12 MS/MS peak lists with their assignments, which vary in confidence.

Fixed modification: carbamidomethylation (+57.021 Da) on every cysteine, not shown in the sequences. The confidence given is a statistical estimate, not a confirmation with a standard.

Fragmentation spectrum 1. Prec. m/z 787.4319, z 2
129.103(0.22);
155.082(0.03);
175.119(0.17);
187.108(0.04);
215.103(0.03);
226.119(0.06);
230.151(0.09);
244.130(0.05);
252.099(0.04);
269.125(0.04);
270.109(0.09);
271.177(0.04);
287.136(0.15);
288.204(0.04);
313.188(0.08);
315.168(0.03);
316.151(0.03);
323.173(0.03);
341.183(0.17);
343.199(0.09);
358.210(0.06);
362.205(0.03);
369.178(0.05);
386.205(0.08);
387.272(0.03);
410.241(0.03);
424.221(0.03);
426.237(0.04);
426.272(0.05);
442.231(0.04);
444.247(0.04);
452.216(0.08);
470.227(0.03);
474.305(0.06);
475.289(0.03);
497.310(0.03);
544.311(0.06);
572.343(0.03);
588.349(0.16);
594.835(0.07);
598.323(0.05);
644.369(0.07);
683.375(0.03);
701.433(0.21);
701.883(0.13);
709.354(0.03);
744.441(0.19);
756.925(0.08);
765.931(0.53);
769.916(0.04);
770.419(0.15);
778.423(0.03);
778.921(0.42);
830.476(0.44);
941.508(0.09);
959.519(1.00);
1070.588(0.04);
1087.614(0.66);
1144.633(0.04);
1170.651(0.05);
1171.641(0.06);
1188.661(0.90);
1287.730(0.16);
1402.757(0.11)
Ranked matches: unidentified

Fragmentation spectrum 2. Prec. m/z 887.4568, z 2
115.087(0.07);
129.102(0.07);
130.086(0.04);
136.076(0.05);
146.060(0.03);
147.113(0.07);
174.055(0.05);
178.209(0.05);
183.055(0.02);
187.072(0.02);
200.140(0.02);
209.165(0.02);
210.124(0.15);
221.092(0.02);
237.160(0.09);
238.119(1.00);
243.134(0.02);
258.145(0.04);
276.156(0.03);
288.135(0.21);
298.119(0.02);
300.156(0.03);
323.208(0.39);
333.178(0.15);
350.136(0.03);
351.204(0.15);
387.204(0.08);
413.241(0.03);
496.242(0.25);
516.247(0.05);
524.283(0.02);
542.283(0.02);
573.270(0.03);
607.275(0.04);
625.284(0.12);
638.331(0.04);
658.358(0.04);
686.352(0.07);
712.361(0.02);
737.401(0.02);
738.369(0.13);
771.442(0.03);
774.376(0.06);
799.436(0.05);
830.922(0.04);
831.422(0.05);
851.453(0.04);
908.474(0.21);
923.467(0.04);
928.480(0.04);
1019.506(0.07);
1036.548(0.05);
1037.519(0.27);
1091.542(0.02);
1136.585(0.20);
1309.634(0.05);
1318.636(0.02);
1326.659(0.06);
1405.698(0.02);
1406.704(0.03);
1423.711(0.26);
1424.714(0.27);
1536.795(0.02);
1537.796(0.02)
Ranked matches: unassigned

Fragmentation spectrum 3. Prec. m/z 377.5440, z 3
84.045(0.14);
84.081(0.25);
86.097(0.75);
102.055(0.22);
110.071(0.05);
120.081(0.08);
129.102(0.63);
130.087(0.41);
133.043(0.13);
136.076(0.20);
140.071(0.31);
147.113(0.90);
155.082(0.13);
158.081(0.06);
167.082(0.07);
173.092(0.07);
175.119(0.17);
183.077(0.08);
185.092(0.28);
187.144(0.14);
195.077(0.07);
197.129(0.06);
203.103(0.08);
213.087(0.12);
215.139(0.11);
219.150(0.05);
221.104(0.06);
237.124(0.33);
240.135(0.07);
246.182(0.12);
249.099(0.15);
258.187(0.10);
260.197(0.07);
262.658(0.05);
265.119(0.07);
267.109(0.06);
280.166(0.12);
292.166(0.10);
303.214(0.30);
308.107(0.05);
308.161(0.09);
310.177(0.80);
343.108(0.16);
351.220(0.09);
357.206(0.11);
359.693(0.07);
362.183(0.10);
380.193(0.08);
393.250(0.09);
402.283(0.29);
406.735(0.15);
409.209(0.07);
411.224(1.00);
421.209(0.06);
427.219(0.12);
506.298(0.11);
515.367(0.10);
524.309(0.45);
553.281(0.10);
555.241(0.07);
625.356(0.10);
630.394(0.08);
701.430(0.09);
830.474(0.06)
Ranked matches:
1) [Acetyl]-EKEADLVKR at M+1 - confident
Modified residues: acetylation on the N-terminus
Elemental formula: C48H84N14O17
Calculated monoisotopic mass: 1128.6139 Da
Peak labels: 84.045 -> immonium E-18, 84.081 -> immonium K-17, 86.097 -> immonium L/I, 102.055 -> immonium E, 175.119 -> y1, 258.187 -> y4^2+, 303.214 -> y2, 351.220 -> y6^2+, 402.283 -> y3, 406.735 -> y7-18^2+, 515.367 -> y4, 630.394 -> y5, 701.430 -> y6, 830.474 -> y7

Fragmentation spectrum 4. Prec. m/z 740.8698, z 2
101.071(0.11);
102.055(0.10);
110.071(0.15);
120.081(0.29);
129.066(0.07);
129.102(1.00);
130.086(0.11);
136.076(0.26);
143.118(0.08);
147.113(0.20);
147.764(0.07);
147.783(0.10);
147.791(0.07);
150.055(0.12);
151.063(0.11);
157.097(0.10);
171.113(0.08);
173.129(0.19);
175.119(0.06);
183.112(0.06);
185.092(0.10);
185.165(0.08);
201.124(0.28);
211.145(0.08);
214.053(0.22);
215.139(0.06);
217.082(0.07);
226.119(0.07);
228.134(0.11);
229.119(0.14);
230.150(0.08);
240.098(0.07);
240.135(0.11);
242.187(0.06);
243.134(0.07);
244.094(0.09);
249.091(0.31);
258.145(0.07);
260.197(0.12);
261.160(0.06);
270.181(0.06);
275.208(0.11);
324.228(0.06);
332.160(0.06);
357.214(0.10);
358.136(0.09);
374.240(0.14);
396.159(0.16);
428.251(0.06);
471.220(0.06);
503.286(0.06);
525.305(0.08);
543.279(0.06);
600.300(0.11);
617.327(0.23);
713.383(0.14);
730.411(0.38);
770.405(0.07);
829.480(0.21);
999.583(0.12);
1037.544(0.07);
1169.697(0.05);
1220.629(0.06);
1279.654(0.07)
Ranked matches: unidentified

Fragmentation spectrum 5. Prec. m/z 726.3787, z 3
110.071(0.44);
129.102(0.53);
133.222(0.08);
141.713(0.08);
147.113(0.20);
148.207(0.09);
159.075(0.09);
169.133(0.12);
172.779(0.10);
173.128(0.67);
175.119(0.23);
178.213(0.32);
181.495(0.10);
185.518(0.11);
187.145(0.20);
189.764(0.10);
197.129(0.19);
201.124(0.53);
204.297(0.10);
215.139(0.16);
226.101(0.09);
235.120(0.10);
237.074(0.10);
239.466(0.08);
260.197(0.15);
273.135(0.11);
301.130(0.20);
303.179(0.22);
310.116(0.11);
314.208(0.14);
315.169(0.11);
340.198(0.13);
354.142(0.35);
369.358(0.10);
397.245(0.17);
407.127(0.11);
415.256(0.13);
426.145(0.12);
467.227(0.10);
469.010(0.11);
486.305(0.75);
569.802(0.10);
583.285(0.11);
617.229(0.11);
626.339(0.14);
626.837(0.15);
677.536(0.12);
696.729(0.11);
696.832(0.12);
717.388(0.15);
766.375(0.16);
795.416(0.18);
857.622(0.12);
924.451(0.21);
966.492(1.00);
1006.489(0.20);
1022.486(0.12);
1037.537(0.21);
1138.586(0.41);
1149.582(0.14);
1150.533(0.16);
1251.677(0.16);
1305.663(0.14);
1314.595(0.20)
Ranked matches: unidentified

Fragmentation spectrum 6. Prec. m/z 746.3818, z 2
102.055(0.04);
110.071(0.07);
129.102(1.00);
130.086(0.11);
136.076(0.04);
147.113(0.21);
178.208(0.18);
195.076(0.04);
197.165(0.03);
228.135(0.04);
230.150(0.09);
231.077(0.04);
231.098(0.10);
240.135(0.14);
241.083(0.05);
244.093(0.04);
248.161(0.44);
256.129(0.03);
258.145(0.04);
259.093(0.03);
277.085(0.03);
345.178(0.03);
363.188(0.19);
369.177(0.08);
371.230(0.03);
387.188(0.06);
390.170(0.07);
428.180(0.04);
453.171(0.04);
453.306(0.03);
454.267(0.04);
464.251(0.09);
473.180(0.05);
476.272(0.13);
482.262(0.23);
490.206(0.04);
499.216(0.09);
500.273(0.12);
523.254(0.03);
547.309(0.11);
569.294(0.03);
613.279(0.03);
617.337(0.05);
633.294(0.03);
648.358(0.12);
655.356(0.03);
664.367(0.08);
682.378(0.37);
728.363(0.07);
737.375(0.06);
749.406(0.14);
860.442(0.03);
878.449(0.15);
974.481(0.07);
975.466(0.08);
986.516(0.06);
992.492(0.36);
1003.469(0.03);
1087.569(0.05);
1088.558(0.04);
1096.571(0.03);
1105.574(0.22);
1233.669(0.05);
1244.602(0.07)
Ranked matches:
1) [Acetyl]-SKIDN[Deamidated]AKSELN[Deamidated]TK - confident
Modified residues: acetylation on the N-terminus, deamidation on N5 and deamidation on N11
Elemental formula: C62H106N16O26
Calculated monoisotopic mass: 1490.7464 Da
Precursor error: +1.8 ppm
Peak labels: 102.055 -> a1, 129.102 -> y1-18, 130.086 -> y1-17, 147.113 -> y1, 230.150 -> a2, 240.135 -> b2-18, 248.161 -> y2, 258.145 -> b2, 345.178 -> y3-18, 363.188 -> y3, 371.230 -> b3, 476.272 -> y4, 737.375 -> precursor-18^2+, 1244.602 -> b11

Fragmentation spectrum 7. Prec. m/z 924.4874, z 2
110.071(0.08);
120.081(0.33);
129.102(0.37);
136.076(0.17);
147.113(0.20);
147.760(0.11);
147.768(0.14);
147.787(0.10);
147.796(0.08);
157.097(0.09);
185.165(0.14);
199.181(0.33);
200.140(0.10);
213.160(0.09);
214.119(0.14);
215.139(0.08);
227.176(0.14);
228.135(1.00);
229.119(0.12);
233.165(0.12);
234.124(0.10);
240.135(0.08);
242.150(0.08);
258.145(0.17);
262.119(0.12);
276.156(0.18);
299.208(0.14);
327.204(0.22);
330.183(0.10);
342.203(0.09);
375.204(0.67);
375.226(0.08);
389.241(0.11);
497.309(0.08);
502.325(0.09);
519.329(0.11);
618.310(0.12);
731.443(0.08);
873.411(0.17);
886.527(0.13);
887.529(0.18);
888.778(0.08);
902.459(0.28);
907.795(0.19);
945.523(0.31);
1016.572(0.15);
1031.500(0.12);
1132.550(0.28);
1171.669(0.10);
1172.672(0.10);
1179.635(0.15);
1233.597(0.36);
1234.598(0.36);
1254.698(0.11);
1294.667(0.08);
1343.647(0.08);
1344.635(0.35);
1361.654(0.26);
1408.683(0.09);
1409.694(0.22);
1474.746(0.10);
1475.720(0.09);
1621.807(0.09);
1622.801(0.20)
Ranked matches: unassigned

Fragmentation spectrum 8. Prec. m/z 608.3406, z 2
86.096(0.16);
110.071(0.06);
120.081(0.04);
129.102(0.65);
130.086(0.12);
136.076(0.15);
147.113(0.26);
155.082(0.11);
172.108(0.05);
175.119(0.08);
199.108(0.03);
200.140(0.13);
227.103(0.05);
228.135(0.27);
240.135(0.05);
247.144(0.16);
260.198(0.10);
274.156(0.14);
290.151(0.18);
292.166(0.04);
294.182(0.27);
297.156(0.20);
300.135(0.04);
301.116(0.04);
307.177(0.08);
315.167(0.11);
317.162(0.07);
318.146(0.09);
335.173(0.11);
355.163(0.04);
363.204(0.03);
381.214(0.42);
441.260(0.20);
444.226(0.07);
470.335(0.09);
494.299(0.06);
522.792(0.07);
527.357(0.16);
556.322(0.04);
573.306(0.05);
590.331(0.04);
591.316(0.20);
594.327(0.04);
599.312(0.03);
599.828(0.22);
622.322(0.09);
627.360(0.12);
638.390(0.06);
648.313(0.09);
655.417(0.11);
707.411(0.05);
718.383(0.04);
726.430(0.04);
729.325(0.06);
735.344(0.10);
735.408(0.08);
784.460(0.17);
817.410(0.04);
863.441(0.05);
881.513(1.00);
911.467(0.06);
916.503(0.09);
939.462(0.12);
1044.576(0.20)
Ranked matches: no reliable match

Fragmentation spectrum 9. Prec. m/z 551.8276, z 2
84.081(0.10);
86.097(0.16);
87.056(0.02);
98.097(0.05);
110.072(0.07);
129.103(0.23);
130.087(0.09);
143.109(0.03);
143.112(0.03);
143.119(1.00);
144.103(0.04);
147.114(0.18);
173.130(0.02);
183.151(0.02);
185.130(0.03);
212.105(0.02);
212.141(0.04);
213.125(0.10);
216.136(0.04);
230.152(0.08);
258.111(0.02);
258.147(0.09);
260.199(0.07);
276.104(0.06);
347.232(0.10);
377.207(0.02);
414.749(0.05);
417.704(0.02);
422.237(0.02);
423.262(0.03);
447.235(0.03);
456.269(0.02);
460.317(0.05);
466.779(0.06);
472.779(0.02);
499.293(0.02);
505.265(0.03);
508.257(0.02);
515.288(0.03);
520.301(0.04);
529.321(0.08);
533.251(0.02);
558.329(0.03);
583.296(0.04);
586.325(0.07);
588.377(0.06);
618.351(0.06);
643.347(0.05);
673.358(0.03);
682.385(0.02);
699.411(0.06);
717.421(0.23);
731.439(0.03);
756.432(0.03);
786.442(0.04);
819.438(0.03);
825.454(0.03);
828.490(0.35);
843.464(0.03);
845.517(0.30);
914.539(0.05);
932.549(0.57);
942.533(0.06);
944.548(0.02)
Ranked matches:
1) [Acetyl]-KFIPN[Deamidated]LSIK - confident
Modified residues: acetylation on the N-terminus and deamidation on N5
Elemental formula: C53H87N11O14
Calculated monoisotopic mass: 1101.6434 Da
Precursor error: -2.5 ppm
Peak labels: 84.081 -> immonium K-17, 86.097 -> immonium L/I, 129.103 -> y1-18, 130.087 -> y1-17, 143.119 -> a1, 147.114 -> y1, 260.199 -> y2, 347.232 -> y3, 422.237 -> b7^2+, 460.317 -> y4, 466.779 -> y8^2+, 643.347 -> b5, 756.432 -> b6, 825.454 -> b7-18, 843.464 -> b7, 914.539 -> y8-18, 932.549 -> y8

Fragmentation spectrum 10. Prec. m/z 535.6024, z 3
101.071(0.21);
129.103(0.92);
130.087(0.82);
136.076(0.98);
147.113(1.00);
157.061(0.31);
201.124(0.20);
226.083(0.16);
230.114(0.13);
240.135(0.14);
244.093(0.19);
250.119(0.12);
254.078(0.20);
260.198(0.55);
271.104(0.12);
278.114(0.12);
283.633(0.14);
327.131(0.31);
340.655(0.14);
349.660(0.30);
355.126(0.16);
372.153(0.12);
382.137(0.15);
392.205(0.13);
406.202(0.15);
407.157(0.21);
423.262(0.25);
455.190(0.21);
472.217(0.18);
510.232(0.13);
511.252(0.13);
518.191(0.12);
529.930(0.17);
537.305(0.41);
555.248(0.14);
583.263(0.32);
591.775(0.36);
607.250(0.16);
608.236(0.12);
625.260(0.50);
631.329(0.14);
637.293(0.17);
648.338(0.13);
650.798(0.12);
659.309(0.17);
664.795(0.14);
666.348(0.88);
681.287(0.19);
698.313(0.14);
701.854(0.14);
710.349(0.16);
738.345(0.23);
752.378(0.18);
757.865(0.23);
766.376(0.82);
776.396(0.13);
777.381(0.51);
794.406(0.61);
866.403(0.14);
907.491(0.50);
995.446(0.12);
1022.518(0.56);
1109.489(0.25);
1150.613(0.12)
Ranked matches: no peptide assigned

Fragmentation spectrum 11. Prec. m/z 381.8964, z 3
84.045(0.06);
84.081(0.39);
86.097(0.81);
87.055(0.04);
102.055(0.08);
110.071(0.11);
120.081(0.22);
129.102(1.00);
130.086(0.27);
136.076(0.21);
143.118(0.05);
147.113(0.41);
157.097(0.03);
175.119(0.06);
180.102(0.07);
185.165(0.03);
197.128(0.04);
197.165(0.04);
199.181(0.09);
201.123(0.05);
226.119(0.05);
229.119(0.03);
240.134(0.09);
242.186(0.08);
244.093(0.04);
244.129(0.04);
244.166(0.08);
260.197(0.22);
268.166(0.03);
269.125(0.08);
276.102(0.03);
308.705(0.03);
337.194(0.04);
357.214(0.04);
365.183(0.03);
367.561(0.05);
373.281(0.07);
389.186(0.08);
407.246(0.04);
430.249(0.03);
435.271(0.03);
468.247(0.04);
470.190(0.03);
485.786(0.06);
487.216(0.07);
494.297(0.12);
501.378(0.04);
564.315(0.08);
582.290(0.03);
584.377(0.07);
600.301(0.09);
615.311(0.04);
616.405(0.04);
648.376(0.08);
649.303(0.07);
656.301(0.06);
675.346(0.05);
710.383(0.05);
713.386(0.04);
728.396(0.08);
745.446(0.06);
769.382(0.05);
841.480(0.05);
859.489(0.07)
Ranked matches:
1) [Acetyl]-LKNEDKIIK at M+1 - probable
Modified residues: acetylation on the N-terminus
Elemental formula: C51H91N13O16
Calculated monoisotopic mass: 1141.6707 Da
Peak labels: 84.045 -> immonium E-18, 84.081 -> immonium K-17, 86.097 -> immonium L/I, 87.055 -> immonium N, 102.055 -> immonium E, 129.102 -> y1-18, 130.086 -> y1-17, 147.113 -> y1, 242.186 -> y2-18, 260.197 -> y2, 308.705 -> y5^2+, 357.214 -> int DKI, 373.281 -> y3, 430.249 -> y7^2+, 485.786 -> y8-17^2+, 487.216 -> int KNED, 494.297 -> y8^2+, 501.378 -> y4, 616.405 -> y5, 745.446 -> y6, 841.480 -> y7-18, 859.489 -> y7

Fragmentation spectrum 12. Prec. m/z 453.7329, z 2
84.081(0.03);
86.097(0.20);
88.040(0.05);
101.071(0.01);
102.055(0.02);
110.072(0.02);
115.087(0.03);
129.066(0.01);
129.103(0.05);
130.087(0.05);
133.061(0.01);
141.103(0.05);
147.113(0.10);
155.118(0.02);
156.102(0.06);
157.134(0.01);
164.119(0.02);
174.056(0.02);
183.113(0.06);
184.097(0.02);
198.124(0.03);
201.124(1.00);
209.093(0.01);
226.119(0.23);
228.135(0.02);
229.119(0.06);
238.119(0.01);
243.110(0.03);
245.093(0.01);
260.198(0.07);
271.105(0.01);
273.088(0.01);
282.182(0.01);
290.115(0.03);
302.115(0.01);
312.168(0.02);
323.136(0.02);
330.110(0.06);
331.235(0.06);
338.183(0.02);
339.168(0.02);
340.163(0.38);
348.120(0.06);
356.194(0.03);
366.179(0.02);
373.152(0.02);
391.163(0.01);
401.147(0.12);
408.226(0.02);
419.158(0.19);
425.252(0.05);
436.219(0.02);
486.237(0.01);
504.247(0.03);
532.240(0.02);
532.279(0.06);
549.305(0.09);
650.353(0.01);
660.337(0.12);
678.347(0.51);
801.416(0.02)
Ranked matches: not identified

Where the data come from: The sample comes from Borreliella burgdorferi.